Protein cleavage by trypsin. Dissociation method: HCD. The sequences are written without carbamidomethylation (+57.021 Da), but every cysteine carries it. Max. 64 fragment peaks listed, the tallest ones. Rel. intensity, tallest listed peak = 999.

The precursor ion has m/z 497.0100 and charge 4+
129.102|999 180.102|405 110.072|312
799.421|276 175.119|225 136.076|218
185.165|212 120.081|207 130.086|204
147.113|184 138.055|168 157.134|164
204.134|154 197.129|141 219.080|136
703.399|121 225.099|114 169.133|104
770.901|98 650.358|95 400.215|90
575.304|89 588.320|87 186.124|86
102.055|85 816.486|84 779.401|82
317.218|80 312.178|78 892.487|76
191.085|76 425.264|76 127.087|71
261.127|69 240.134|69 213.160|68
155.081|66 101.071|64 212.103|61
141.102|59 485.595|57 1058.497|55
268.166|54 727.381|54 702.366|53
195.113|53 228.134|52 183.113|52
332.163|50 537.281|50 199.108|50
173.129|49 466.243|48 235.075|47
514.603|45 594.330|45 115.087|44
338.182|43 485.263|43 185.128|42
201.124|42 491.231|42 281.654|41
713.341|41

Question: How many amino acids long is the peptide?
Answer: A total of 17 residues.

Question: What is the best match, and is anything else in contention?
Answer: LM[+15.9949]ALSHENEKLKEELGK
How sure: 90%

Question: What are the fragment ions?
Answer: imm E at 102.055, imm H at 110.072, y1-H2O at 129.102, y1-NH3 at 130.086, y1 at 147.113, y2-H2O at 186.124, b2-CH4SO at 197.129, y2 at 204.134, b2 at 261.127, b3-CH4SO at 268.166, y3 at 317.218, b3 at 332.163, int(LSH) at 338.182, y12^3 at 485.263, y12^3 iso1 at 485.595, y5 at 575.304, y10^2 at 594.330, y6 at 703.399, y12^2 at 727.381, y13^2 at 770.901, y7 at 816.486

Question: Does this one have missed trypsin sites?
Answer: 2 altogether: after K10 and K12.

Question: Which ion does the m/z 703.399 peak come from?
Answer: It is y6 at m/z 703.399: the last 6 residues (KEELGK), charge 1+.

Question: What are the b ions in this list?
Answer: b2 and b3.

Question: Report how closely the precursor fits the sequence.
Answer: Referenced to the computed m/z of 497.0148, the error is -9.6 ppm.